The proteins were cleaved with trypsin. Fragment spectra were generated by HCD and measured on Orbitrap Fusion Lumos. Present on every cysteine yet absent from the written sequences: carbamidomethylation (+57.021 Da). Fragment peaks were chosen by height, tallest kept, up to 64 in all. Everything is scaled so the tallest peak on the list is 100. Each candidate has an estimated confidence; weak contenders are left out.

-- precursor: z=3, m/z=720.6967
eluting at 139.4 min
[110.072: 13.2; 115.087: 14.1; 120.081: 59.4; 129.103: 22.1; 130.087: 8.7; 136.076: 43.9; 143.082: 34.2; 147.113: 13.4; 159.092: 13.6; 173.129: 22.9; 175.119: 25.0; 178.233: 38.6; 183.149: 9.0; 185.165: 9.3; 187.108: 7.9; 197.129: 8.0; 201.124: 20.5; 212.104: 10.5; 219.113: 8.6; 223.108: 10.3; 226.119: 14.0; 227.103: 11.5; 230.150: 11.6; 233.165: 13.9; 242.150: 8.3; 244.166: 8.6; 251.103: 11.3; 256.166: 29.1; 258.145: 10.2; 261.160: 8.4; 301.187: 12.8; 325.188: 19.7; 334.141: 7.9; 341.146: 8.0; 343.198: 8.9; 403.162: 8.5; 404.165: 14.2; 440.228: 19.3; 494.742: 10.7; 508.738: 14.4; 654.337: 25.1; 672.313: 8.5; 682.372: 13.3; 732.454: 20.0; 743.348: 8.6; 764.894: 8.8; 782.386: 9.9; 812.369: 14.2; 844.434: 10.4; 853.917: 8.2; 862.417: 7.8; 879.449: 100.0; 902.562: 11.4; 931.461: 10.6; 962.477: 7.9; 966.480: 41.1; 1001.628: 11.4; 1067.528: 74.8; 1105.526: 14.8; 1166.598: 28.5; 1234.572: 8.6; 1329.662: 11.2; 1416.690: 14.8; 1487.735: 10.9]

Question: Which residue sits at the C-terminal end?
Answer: R, that is, arginine.

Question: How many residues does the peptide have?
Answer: Number of residues: 20.

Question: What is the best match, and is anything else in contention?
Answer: [+43.0058]-VISSGSVASYVTSPQGFQFR
Confidence: 85%
Runners-up: something unlisted 15%

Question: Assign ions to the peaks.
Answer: 879.449 = y7 | 1067.528 = y9 | 120.081 = immonium F | 136.076 = immonium Y | 966.480 = y8 | 143.082 = b1 | 256.166 = b2 | 1166.598 = y10 | 654.337 = y5 | 175.119 = y1 | 173.129 = IS-CO internal | 201.124 = IS internal | 325.188 = b3-H2O | 440.228 = y7^2 | 1416.690 = y12 | 115.087 = a1 | 226.119 = PQ internal | 251.103 = SY internal | 1329.662 = y11 | 1487.735 = y13 | 223.108 = SY-CO internal | 258.145 = SVA internal | 343.198 = b3 | 187.108 = SV internal | 862.417 = y7-NH3

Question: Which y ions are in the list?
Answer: y1, y5, y7, y8, y9, y10, y11, y12 and y13.

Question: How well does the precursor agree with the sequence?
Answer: The theoretical m/z is 720.6955, which gives an error of +1.6 ppm.